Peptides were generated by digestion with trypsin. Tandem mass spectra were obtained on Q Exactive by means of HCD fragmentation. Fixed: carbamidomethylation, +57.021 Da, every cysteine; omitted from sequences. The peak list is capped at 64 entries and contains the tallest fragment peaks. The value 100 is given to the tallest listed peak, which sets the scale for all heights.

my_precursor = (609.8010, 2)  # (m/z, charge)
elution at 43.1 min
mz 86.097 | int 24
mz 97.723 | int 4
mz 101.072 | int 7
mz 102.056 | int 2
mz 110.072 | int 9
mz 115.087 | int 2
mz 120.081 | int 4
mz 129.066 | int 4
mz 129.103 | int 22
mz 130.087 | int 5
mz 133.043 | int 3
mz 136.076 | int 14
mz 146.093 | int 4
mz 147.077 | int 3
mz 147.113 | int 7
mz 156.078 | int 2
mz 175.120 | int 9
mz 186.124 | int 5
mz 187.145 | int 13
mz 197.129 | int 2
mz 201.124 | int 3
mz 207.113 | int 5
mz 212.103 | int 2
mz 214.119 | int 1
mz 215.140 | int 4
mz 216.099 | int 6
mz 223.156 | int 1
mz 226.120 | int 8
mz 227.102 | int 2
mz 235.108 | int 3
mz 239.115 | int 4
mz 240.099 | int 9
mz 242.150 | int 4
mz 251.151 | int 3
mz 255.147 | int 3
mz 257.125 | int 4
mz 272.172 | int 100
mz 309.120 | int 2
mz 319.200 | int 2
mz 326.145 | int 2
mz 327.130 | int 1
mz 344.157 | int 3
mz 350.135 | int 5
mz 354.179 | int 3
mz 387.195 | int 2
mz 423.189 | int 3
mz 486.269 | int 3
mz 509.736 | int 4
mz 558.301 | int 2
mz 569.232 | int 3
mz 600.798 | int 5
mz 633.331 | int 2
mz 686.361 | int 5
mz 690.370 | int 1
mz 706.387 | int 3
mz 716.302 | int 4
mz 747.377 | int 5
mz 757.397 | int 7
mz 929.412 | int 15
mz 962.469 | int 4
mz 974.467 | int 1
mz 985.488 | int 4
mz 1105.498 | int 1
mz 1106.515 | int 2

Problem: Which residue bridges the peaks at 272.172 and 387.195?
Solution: Spacing 115.023 -> aspartate (D), residue mass 115.027.

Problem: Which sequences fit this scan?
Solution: QQSQNFVDPR
Certainty: 99%
Runners-up: none found

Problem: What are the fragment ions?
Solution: 101.072 = a1; 120.081 = immonium F; 175.120 = y1; 216.099 = internal QS; 239.115 = b2-H2O; 240.099 = b2-NH3; 255.147 = y2-NH3; 257.125 = b2; 272.172 = y2; 326.145 = b3-H2O; 327.130 = b3-NH3; 344.157 = b3; 387.195 = y3; 486.269 = y4; 569.232 = b5-NH3; 600.798 = precursor-H2O 2+; 633.331 = y5; 716.302 = b6-NH3; 747.377 = y6; 929.412 = b8-H2O; 962.469 = y8

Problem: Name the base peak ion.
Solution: The signal at m/z 272.172 is annotated y2: the last 2 residues (PR), charge 1+.

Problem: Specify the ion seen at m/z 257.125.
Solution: m/z 257.125 is b2: the first 2 residues (QQ), charge 1+.

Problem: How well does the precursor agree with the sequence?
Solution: By calculation the m/z is 609.7967, which means an error of +7.0 ppm.